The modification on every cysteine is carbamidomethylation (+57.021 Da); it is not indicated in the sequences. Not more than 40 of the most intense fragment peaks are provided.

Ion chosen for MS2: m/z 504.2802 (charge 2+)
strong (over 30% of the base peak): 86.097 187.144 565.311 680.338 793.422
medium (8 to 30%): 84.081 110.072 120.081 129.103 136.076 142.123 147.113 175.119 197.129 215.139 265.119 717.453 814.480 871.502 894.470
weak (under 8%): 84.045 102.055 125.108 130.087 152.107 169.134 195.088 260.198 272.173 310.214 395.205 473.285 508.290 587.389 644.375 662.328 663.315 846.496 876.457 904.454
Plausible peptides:
1) LTIN[+0.9840]GIGYR, 99%
Theoretical neutral mass: 1006.5447 Da
Peaks accounted for: immonium L/I (86.097) | immonium Y (136.076) | y1 (175.119) | a2 (187.144) | b2-H2O (197.129) | b2 (215.139) | b3-H2O (310.214) | y3 (395.205) | y4 (508.290) | y5 (565.311) | y6-NH3 (663.315) | y6 (680.338) | y7 (793.422) | y8-H2O (876.457) | y8 (894.470)

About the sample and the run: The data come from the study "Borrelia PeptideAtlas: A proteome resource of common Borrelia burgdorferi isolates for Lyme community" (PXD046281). Source organism: Borreliella burgdorferi. The sample: run type: fraction series; strain: B31-5A4; extract: total proteome, high pH reversed-phase fractionation; fraction: fraction 3.